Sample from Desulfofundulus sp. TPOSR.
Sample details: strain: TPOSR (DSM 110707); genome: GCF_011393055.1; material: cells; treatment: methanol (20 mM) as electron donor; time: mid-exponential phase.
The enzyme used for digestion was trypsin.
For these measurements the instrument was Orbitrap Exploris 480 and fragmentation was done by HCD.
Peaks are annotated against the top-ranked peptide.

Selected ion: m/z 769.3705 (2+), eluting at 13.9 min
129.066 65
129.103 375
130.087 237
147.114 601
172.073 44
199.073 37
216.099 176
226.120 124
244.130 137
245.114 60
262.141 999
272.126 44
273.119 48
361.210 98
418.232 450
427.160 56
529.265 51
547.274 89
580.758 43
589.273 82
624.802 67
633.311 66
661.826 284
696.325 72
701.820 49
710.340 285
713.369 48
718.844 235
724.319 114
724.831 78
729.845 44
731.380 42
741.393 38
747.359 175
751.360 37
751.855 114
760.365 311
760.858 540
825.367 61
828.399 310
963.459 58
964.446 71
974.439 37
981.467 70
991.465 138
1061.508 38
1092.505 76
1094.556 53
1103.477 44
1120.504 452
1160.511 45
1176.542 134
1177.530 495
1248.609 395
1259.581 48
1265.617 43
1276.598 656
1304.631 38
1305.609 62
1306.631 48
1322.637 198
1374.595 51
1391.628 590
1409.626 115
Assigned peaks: {"y1-18": 129.103, "y1-17": 130.087, "y1": 147.114, "internal NG": 172.073, "b2-17": 199.073, "b2": 216.099, "y2-18": 244.130, "y2-17": 245.114, "y2": 262.141, "internal GVD": 272.126, "b3": 273.119, "y3": 361.210, "y4": 418.232, "b5-17": 427.160, "y5-18": 529.265, "y5": 547.274, "b11-17^2+": 580.758, "b11^2+": 589.273, "y11-17^2+": 624.802, "y11^2+": 633.311, "y12^2+": 661.826, "y6": 710.340, "b7": 713.369, "y13^2+": 718.844, "parent-18^2+": 760.365, "parent-17^2+": 760.858, "y7": 825.367, "b8": 828.399, "y8-18": 963.459, "y8-17": 964.446, "b9-17": 974.439, "y8": 981.467, "b9": 991.465, "a10": 1092.505, "y9": 1094.556, "b10-17": 1103.477, "b10": 1120.504, "b11-17": 1160.511, "b11": 1177.530, "a12": 1248.609, "b12-17": 1259.581, "y11": 1265.617, "b12": 1276.598, "y12-18": 1304.631, "y12-17": 1305.609, "y12": 1322.637, "b13-17": 1374.595, "b13": 1391.628}
Peptide: TNGGNIRDYEGVDK
Probability correct: 0.99
Modified residues: none; Error: +6.2 ppm; Share of listed intensity explained: 88%; Protein: Iron-containing alcohol dehydrogenase (GFC01_00315, A0A6N7IMC2)